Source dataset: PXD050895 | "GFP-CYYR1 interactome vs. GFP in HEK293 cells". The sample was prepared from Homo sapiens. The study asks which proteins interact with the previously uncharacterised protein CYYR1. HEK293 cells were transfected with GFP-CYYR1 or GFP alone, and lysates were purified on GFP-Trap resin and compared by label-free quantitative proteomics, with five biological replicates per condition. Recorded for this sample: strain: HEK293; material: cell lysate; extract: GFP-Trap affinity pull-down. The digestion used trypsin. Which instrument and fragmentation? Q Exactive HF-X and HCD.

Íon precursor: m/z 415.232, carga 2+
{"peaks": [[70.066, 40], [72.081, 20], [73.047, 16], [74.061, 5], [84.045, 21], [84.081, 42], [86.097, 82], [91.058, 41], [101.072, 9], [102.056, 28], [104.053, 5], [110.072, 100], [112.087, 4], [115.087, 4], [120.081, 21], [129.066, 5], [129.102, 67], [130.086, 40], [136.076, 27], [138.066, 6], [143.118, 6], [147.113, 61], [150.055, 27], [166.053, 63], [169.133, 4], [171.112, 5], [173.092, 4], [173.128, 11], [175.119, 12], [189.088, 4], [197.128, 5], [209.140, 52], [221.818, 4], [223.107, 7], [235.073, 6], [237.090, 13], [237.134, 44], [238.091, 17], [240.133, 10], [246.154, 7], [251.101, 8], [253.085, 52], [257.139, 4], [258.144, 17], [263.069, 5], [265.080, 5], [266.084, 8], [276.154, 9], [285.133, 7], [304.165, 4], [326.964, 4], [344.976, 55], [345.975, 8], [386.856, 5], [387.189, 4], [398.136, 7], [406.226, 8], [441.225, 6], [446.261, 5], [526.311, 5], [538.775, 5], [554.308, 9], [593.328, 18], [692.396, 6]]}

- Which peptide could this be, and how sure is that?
  HVFGLEK
Chance of being right: 0.99

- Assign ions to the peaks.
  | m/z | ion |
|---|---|
| 72.081 | imm. V |
| 84.045 | imm. E-H2O |
| 84.081 | imm. K-NH3 |
| 86.097 | imm. L/I |
| 102.056 | imm. E |
| 110.072 | imm. H |
| 120.081 | imm. F |
| 129.102 | y1-H2O |
| 130.086 | y1-NH3 |
| 143.118 | internal-GL-CO |
| 147.113 | y1 |
| 171.112 | internal-GL |
| 209.140 | a2 |
| 237.134 | b2 |
| 258.144 | y2-H2O |
| 276.154 | y2 |
| 304.165 | internal-VFG |
| 406.226 | p-H2O++ |
| 441.225 | b4 |
| 446.261 | y4 |
| 526.311 | a5 |
| 554.308 | b5 |
| 593.328 | y5 |
| 692.396 | y6 |